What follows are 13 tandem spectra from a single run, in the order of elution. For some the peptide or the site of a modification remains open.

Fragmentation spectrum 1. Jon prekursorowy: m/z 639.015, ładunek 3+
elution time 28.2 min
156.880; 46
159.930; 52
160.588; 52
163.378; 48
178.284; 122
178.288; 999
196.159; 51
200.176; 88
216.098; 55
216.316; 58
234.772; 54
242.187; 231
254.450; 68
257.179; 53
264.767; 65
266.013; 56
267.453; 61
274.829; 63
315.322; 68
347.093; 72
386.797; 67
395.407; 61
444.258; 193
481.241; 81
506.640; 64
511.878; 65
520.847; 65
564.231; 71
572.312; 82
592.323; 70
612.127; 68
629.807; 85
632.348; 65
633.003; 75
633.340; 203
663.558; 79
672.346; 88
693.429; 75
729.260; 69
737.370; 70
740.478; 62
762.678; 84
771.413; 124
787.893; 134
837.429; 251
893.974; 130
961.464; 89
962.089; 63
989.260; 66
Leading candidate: KIVTEGDKSSVVNNPTGR[Methyl] 35%
Marked peaks: 242.19 b2+ | 444.26 y4+ | 633.34 precursor-NH3+++ | 672.35 y6+ | 737.37 y14++ | 771.41 y7+ | 787.89 y15++ | 837.43 y16++ | 893.97 y17++

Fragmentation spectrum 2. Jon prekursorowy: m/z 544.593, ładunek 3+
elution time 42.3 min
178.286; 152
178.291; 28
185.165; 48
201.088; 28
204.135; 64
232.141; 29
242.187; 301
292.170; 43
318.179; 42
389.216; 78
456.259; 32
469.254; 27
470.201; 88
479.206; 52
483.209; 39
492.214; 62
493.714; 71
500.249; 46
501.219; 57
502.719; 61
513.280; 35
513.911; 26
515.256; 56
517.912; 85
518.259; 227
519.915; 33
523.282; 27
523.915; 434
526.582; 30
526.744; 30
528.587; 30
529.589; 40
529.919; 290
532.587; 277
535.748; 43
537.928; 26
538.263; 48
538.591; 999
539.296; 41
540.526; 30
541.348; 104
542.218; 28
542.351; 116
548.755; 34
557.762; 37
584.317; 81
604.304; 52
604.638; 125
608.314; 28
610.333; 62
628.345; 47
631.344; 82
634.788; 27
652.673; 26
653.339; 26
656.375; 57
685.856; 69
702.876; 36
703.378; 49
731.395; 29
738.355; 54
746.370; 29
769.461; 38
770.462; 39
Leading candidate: LRGETASFDIEANGK with an aluminium ion in place of three protons (+23.958 Da) (unlocalised) 90%
Marked peaks: 204.14 y2+ | 318.18 y3+ | 389.22 y4+ | 456.26 b4+ | 492.21 b9-H2O++ | 493.71 y9-H2O++ | 500.25 y5-H2O+ | 501.22 b9++ | 502.72 y9++ | 518.26 y5+ | 538.59 precursor-H2O+++ | 539.30 b5-H2O+ | 548.76 b10-H2O++ | 557.76 b10++ | 610.33 b6-H2O+ | 628.35 b6+ | 631.34 y6+

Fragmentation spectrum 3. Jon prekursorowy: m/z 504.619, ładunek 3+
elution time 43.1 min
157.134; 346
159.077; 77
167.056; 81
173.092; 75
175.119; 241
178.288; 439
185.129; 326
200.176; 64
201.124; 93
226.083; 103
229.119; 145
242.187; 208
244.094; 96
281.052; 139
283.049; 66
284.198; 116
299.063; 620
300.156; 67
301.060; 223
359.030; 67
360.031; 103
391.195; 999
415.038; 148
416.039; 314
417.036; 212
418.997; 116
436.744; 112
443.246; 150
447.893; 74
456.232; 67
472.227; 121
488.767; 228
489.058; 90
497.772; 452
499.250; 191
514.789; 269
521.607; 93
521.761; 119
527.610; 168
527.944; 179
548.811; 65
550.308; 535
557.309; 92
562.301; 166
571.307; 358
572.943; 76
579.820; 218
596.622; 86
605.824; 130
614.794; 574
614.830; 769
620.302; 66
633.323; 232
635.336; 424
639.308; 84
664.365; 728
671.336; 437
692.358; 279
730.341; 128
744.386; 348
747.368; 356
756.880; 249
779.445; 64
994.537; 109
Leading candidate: ALVEAGVKPC[Propionamide]GLGAR 70%
Marked peaks: 157.13 a2+ | 175.12 y1+ | 185.13 b2+ | 284.20 b3+ | 300.16 int(VEA) | 436.74 y8++ | 443.25 y13+++ | 514.79 y10++ | 550.31 y11++ | 605.82 y12-H2O++ | 614.83 y12++ | 664.37 y13++ | 744.39 y7+

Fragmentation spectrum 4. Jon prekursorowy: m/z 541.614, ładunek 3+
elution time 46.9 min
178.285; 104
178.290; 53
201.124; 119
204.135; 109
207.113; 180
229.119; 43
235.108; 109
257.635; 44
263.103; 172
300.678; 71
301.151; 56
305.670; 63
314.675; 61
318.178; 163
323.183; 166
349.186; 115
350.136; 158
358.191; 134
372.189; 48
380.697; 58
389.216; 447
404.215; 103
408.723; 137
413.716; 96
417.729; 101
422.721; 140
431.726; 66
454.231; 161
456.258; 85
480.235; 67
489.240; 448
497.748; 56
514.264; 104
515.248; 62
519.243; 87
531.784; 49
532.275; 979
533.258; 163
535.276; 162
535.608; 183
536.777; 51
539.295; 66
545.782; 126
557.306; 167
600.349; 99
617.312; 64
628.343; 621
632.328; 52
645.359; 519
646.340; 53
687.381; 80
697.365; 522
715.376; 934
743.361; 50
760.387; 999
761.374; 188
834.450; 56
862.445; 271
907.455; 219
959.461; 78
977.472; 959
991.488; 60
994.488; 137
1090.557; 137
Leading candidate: no confident match

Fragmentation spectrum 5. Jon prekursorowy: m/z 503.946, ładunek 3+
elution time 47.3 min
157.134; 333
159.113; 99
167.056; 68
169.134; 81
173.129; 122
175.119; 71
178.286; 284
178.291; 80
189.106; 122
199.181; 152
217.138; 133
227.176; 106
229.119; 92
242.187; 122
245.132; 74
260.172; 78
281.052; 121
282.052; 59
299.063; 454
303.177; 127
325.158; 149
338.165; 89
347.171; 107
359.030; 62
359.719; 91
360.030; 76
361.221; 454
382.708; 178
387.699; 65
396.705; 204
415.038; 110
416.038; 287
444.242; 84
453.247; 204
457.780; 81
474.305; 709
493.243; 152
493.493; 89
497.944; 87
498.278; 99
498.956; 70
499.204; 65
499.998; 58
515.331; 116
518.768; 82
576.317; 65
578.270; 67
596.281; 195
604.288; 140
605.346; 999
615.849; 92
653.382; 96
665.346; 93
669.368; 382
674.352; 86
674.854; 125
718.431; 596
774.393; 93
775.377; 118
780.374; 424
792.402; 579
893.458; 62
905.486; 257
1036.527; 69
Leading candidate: QTHQTPVIMLTAR[Methyl] 75%
Marked peaks: 217.14 int(IM-CO) | 245.13 int(IM) | 260.17 y2+ | 303.18 y5++ | 338.17 b6-H2O++ | 347.17 b6++ | 359.72 y6++ | 361.22 y3+ | 387.70 b7-H2O++ | 396.71 b7++ | 444.24 b8-H2O++ | 453.25 b8++ | 457.78 y8++ | 474.31 y4+ | 497.94 precursor-H2O+++ | 498.28 precursor-H2O+++ isotope | 518.77 b9++ | 578.27 b5-H2O+ | 596.28 b5+ | 605.35 y5+ | 718.43 y6+ | 774.39 b7-H2O+ | 775.38 b7-NH3+ | 792.40 b7+ | 905.49 b8+ | 1036.53 b9+

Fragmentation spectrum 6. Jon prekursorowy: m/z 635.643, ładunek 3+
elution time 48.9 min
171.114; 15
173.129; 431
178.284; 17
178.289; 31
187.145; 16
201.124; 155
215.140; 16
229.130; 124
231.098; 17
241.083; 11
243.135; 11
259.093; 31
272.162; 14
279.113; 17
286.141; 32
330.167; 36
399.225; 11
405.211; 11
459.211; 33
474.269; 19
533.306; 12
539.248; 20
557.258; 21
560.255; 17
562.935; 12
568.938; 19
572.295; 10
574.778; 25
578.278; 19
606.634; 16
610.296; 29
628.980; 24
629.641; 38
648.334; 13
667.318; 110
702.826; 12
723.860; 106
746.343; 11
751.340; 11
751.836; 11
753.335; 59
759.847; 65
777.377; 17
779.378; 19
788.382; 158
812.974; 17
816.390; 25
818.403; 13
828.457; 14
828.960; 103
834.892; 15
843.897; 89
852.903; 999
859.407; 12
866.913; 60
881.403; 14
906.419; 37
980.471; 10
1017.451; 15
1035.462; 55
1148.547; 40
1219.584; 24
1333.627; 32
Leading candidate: SIEEINALEEEDKNSGK 99%
Molecular formula: C78H129N21O34; Backbone bonds with an ion: 13 of 16; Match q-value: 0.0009
Marked peaks: 173.13 a2+ | 201.12 b2+ | 215.14 int(IE-CO) | 231.10 int(EE-CO) | 241.08 int(EE-H2O) | 243.14 int(IE) | 259.09 int(EE) | 330.17 b3+ | 405.21 y4+ | 459.21 b4+ | 533.31 y5+ | 568.94 y15+++ | 572.30 b5+ | 574.78 y10++ | 606.63 y16+++ | 610.30 y11++ | 629.64 precursor-H2O+++ | 648.33 y6+ | 667.32 y12++ | 723.86 y13++ | 777.38 y7+ | 779.38 y14-H2O++ | 788.38 y14++ | 843.90 y15-H2O++ | 852.90 y15++ | 906.42 y8+ | 1017.45 y9-H2O+ | 1035.46 y9+ | 1148.55 y10+ | 1219.58 y11+ | 1333.63 y12+

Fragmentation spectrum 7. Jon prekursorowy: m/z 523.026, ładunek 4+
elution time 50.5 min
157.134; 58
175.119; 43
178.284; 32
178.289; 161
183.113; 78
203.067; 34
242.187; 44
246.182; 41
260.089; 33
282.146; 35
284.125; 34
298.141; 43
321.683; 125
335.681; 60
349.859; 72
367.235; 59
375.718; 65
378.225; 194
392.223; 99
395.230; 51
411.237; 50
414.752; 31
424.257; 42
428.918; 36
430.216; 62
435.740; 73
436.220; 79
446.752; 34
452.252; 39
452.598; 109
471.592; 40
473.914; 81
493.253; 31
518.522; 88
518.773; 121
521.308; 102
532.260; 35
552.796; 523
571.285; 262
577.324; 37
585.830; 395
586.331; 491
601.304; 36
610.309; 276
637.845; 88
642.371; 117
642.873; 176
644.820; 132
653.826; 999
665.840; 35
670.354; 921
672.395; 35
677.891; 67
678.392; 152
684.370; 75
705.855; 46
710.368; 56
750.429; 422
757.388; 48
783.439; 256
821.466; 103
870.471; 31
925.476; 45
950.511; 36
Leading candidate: VE[Methyl]RGDVISDGPEAPHDILR 45%; or VER[Methyl]GDVISDGPEAPHDILR 25%; or VERGD[Methyl]VISDGPEAPHDILR 20%
Marked peaks for the leading candidate: 175.12 y1+ | 203.07 int(SD) | 260.09 int(SDG) | 284.13 int(GPE) | 298.14 int(PEA) | 335.68 b6++ | 349.86 y9+++ | 375.72 y6++ | 392.22 b7++ | 411.24 y7++ | 435.74 b8++ | 436.22 y12+++ | 473.91 y13+++ | 493.25 b9++ | 518.52 precursor-H2O++++ | 518.77 precursor-NH3++++ | 552.80 y10++ | 571.29 b5+ | 601.30 b17+++ | 610.31 y11++ | 644.82 y12-H2O++ | 653.83 y12++ | 670.35 b6+ | 710.37 y13++ | 750.43 y6+ | 783.44 b7+ | 821.47 y7+ | 870.47 b8+ | 950.51 y8+

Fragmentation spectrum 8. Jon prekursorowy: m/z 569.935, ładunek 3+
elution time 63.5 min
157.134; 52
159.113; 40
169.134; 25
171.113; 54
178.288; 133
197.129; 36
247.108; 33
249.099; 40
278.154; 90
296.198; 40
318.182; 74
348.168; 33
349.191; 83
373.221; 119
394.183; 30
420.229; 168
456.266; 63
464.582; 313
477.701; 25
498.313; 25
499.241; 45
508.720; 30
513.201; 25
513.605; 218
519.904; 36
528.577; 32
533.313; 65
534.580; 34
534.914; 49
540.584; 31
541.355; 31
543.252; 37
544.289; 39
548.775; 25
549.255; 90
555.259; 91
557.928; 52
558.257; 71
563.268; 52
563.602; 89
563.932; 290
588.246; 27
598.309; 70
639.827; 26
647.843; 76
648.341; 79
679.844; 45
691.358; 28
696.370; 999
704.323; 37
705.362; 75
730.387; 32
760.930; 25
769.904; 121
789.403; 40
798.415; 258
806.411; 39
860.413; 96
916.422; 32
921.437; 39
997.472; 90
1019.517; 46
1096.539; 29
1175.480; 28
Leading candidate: QYTTVVADTGDIAAMK and an aluminium ion in place of three protons (+23.958 Da), position not fixed by the fragments 90%
Marked peaks: 278.15 y2+ | 349.19 y3+ | 420.23 y4+ | 508.72 y10++ | 533.31 y5+ | 558.26 y11++ | 563.93 precursor-H2O+++ | 648.34 y6+ | 705.36 y7+ | 806.41 y8+ | 1175.48 b11+

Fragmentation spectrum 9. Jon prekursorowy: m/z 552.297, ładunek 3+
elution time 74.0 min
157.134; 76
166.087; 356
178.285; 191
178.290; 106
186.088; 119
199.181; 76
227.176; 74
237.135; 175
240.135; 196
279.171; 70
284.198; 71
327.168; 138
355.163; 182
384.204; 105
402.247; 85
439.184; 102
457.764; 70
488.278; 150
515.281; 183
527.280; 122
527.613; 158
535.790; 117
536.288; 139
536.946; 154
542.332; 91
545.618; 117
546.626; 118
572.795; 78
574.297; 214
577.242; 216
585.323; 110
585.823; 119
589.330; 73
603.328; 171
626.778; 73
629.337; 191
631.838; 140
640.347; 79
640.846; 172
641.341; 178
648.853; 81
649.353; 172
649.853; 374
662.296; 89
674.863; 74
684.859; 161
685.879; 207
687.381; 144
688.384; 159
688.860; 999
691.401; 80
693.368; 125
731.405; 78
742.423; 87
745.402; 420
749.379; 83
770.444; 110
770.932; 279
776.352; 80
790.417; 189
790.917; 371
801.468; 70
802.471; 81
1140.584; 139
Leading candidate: VHFISALHGSGVGNLF 99%
Molecular formula: C77H115N21O20; Backbone bonds with an ion: 7 of 15; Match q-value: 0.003
Marked peaks: 166.09 y1+ | 237.14 b2+ | 279.17 y2+ | 384.20 b3+ | 527.28 y11-H2O++ | 536.29 y11++ | 546.63 precursor-NH3+++ | 603.33 b12++ | 631.84 b13++ | 688.86 b14++ | 745.40 b15++ | 1140.58 y12-H2O+

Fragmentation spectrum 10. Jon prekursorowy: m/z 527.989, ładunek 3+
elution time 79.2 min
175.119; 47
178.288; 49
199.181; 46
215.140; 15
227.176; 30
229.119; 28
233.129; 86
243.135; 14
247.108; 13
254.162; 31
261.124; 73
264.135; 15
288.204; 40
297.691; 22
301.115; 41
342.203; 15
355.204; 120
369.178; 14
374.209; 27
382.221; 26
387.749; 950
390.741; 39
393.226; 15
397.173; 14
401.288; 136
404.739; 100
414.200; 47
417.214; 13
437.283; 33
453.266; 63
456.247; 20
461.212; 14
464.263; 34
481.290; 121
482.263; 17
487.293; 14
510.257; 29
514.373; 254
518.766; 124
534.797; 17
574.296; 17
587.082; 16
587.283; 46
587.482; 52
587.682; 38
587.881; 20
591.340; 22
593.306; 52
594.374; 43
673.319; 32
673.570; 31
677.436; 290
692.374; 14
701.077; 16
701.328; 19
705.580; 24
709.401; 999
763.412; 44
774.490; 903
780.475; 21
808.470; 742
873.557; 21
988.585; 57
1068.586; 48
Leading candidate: no peptide assigned

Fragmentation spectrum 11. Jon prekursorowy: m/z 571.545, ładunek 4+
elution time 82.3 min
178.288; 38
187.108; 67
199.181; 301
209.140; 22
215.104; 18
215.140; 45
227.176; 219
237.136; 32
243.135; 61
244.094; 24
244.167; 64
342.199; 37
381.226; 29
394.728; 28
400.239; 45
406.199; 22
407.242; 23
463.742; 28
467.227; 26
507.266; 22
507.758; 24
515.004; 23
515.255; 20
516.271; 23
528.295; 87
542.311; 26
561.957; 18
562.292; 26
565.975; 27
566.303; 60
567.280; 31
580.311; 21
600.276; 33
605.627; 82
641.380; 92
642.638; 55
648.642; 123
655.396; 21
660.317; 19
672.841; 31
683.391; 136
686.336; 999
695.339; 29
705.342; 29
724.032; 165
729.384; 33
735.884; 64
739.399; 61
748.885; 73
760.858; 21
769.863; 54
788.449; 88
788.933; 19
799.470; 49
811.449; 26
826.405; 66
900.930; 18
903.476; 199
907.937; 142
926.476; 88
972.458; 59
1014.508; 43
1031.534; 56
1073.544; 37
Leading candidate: LLLEYLEE[Methyl]KYEEHLYER 25%; or LLLEYLEEKYE[Methyl]EHLYER 25%; or LLLEYLEEKYEE[Methyl]HLYER 25%
Marked peaks for the leading candidate: 199.18 a2+ | 215.14 int(LE-CO) | 227.18 b2+ | 243.14 int(LE) | 406.20 int(LEY) | 467.23 y3+ | 515.00 y15++++ | 515.26 y15++++ isotope | 580.31 y4+ | 605.63 y13+++ | 648.64 y14+++ | 686.34 y15+++ | 705.34 y10++ | 724.03 y16+++ | 760.86 y11-H2O++ | 769.86 y11++ | 826.41 y12++ | 907.94 y13++ | 972.46 y14++

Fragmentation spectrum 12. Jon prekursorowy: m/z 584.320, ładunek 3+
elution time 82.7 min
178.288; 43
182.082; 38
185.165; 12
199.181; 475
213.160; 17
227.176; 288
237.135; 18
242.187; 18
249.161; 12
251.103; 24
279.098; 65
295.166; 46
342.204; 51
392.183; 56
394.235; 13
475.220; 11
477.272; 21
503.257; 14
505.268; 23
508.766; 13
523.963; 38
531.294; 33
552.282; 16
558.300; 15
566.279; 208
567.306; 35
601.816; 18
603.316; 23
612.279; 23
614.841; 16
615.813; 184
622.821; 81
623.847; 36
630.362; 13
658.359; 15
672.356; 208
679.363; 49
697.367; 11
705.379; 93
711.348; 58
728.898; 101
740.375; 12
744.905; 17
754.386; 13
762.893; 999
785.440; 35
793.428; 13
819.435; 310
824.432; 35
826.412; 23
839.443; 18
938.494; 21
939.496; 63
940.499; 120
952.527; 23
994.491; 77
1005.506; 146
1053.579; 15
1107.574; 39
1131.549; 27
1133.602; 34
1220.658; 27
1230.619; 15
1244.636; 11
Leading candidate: ILDYIKPDYVHVLY 99%
Molecular formula: C86H127N17O22; Backbone bonds with an ion: 12 of 13; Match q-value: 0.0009
Marked peaks: 182.08 y1+ | 185.17 int(VL-CO) | 199.18 a2+ | 213.16 int(VL) | 227.18 b2+ | 237.14 int(VH) | 242.19 int(IK) | 251.10 int(DY-CO) | 279.10 int(DY) | 295.17 y2+ | 342.20 b3+ | 392.18 int(LDY) | 394.24 y3+ | 475.22 int(PDYV) | 477.27 a4+ | 503.26 y8++ | 505.27 b4+ | 531.29 y4+ | 558.30 y9-H2O++ | 567.31 y9++ | 612.28 int(PDYVH) | 614.84 y10-H2O++ | 623.85 y10++ | 630.36 y5+ | 679.36 b11++ | 705.38 y11++ | 711.35 int(PDYVHV) | 728.90 b12++ | 754.39 y12-NH3++ | 762.89 y12++ | 785.44 b13++ | 793.43 y6+ | 819.44 y13++ | 1005.51 y8+ | 1133.60 y9+ | 1220.66 b10+

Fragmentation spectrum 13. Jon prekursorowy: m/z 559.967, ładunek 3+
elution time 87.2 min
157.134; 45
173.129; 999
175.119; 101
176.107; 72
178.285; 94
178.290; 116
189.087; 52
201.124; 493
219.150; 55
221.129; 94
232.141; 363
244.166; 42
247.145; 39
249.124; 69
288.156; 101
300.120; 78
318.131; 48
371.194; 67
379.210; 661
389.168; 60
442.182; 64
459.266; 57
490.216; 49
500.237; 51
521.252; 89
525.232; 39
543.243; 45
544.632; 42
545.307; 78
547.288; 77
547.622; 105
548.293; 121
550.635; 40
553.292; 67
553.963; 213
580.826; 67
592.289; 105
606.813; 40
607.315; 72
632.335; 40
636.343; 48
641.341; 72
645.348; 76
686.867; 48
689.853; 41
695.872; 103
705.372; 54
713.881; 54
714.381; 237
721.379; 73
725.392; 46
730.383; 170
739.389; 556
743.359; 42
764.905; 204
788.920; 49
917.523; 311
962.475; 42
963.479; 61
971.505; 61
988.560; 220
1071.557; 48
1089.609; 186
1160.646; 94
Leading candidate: SLSTEATAKIVS[Dehydrated]EFGR 50%; or SLSTEATAKIVSE[Dehydrated]FGR 40%
Marked peaks for the leading candidate: 173.13 a2+ | 175.12 y1+ | 189.09 int(ST) | 201.12 b2+ | 232.14 y2+ | 288.16 b3+ | 300.12 int(STE-H2O) | 318.13 int(STE) | 371.19 b4-H2O+ | 379.21 y3+ | 389.17 int(STEA) | 459.27 y8++ | 500.24 b5-H2O+ | 545.31 y10++ | 553.96 precursor-H2O+++ | 580.83 y11++ | 636.34 y12-H2O++ | 641.34 b13-H2O++ | 645.35 y12++ | 686.87 y13-H2O++ | 695.87 y13++ | 730.38 y14-H2O++ | 739.39 y14++ | 743.36 b8-H2O+ | 917.52 y8+ | 988.56 y9+ | 1089.61 y10+ | 1160.65 y11+

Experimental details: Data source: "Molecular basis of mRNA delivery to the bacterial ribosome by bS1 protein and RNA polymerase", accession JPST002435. The sample under study is from Escherichia coli. Experimental condition: fraction: peptide SEC fraction 10. Protein digestion was performed with trypsin. For these measurements the instrument was Orbitrap Fusion Lumos and fragmentation was done by HCD.